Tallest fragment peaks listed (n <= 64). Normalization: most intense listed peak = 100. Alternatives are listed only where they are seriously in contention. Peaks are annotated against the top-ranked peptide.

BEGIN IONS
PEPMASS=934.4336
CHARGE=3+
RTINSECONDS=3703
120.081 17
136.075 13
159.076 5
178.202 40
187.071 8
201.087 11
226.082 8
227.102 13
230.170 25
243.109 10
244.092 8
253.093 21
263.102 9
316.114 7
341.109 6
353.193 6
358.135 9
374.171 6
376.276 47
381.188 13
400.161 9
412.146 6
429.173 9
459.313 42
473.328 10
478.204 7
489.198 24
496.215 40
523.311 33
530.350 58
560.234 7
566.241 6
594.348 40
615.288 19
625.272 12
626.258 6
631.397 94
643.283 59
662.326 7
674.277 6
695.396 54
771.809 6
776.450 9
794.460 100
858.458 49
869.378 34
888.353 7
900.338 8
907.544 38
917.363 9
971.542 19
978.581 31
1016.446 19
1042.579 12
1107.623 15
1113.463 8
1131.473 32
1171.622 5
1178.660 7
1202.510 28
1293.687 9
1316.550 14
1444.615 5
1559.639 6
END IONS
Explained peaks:
ion	m/z
y(1) +K(tmt)	376.276
y(2) +M(ox)	523.311
y(3) +A	594.348
y(4) +T	695.396
y(5) +Y	858.458
y(6) +L	971.542
y(7) +A	1042.579
y(8) +E	1171.622
b(4)	381.188
b(5) +D	496.215
b(6) +F	643.283
b(8) +PE	869.378
b(9) +F	1016.446
b(10) +D	1131.473
b(10)^2+	566.241
b(11) +A	1202.510
b(12) +N	1316.550
b(13) +Q	1444.615
b(14) +D	1559.639
y(2)-CH4SO	459.313
y(3)-CH4SO	530.350
y(4)-CH4SO	631.397
y(5)-CH4SO	794.460
y(6)-CH4SO	907.544
y(7)-CH4SO	978.581
y(8)-CH4SO	1107.623
y(9)-CH4SO	1178.660
y(10)-CH4SO	1293.687
b(5)-H2O	478.204
b(6)-H2O	625.272
b(10)-H2O	1113.463
b(14)-NH3^2+	771.809
a(4)	353.193
a(6)	615.288
internal DA-CO	159.076
internal DA	187.071
internal AE	201.087
internal PE	227.102
internal NQ	243.109
internal QD	244.092
internal HD	253.093
internal DF	263.102
internal DAE	316.114
internal NQD	358.135
internal FPE	374.171
internal HDF	400.161
internal DANQ	429.173
internal DFPE	489.198
internal PEFDA	560.234
internal PEFDAN	674.277
F immonium	120.081
Y immonium	136.075
cleaved tag	230.170
Likeliest peptide: GSVHDFPEFDANQDAEALYTAM(ox)K(tmt), 0.99
PTMs: oxidation on M22 and a TMT 6/10/11-plex tag on K23
Formula: C120[13C]4H182N29[15N]O42S
Matched intensity: 91%
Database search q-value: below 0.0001
Stretches of unproven order: G1-H4, P7-E8

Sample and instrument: The biological material was derived from Mus musculus. Sample details: run type: fraction series; material: liver; genotype: Hlcs floxed; time: 24 h fasted; tmt mix: eGFP-injected control and iCre-injected Hlcs liver knockout; fraction: 23. The protein sample was treated with trypsin for digestion. Peptides were fragmented with HCD and the spectra were recorded on Orbitrap Fusion Lumos.